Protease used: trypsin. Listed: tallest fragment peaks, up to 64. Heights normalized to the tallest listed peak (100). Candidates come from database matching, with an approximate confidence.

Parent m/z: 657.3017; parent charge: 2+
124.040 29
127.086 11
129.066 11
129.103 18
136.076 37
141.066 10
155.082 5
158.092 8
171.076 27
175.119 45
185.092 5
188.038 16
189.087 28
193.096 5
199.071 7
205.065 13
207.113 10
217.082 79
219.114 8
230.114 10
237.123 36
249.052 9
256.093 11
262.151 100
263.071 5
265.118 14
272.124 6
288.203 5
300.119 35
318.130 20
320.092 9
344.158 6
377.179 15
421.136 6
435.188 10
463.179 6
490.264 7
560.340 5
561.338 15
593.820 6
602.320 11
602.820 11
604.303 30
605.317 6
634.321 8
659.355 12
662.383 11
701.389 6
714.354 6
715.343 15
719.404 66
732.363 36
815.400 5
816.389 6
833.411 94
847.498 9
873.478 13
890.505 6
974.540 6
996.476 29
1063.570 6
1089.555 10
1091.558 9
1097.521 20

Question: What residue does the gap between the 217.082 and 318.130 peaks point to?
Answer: The interval measures 101.048 and matches threonine (T), residue mass 101.048.

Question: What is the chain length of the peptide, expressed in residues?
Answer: 11 amino acid residues.

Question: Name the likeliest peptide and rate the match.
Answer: TDTYTQNIDSR (99%)

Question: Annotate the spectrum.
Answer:
m/z 136.076: imm. Y
m/z 158.092: y1-17
m/z 175.119: y1
m/z 189.087: a2
m/z 199.071: b2-18
m/z 217.082: b2
m/z 230.114: int. TQ
m/z 237.123: int. TY-28
m/z 262.151: y2
m/z 265.118: int. TY
m/z 300.119: b3-18
m/z 318.130: b3
m/z 344.158: int. TQN
m/z 377.179: y3
m/z 463.179: b4-18
m/z 490.264: y4
m/z 604.303: y5
m/z 714.354: y6-18
m/z 715.343: y6-17
m/z 732.363: y6
m/z 815.400: y7-18
m/z 816.389: y7-17
m/z 833.411: y7
m/z 996.476: y8
m/z 1097.521: y9

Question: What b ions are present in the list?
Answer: b2 and b3.

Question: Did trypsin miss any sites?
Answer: No.